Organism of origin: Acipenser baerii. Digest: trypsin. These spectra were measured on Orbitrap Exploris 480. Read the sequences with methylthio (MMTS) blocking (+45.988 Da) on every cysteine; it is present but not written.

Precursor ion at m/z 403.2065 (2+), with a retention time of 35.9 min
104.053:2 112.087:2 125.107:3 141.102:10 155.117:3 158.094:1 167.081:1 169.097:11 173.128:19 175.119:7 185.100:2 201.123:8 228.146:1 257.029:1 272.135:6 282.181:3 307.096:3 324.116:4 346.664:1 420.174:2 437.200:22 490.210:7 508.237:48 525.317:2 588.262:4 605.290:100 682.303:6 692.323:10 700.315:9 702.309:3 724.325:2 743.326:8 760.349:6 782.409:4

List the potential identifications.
{"LSPALCR": "99%"}

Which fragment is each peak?
  605.290 y5
  508.237 y4
  437.200 y3
  173.128 a2
  169.097 internal PA
  692.323 y6
  141.102 internal PA-CO
  201.123 b2
  175.119 y1
  324.116 y2
  588.262 y5-NH3
  282.181 internal PAL
  420.174 y3-NH3
  112.087 R-NH3 immonium
  158.094 y1-NH3
  346.664 y6^2